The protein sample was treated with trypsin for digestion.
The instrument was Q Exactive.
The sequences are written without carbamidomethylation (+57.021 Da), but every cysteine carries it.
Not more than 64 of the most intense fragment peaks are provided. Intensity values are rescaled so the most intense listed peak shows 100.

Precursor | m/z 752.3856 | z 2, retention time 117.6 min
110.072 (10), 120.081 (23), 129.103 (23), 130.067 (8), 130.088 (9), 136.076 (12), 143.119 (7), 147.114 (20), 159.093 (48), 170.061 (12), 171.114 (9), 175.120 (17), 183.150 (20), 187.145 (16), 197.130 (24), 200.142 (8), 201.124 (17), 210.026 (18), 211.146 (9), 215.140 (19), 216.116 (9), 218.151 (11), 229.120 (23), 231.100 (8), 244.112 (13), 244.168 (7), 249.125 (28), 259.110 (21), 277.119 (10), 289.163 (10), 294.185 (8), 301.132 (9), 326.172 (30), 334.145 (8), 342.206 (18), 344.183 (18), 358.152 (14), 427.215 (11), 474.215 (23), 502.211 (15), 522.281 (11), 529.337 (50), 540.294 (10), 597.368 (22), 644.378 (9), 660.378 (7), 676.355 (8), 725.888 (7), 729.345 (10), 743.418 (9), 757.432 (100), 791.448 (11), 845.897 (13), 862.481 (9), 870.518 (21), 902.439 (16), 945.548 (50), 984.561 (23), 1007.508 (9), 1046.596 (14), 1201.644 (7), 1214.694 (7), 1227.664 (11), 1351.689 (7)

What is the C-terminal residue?
K, lysine.

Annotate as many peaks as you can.
y1 +K = 147.11, y2 +A = 218.15, y5 +PTI = 529.34, y6 +M = 660.38, y7 +P = 757.43, y8 +L = 870.52, y9 +N = 984.56, y11 +GW = 1227.66, b2 +EF = 277.12, b3 +G = 334.15, y1-H2O = 129.10, y1-NH3 = 130.09, y2-H2O = 200.14, y2-NH3 = 201.12, b2-H2O = 259.11, b4-H2O = 502.21, b6-H2O = 729.35, a2 = 249.13, internal LP-CO = 183.15, internal TI-CO = 187.15, internal TI-H2O = 197.13, internal LP = 211.15, internal TI = 215.14, internal GW-CO = 216.12, internal GW = 244.11, internal WN = 301.13, internal GWN = 358.15, imm F = 120.08, imm W = 159.09

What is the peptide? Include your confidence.
EFGWNLPMPTIAK
Conf.: 99%

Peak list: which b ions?
b2 and b3.

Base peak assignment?
The identity of the m/z 757.432 peak is y7: the last 7 residues (PMPTIAK), charge 1+.

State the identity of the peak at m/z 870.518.
The peak at m/z 870.518 is assigned to y8, which represents the last 8 residues (LPMPTIAK), charge 1+.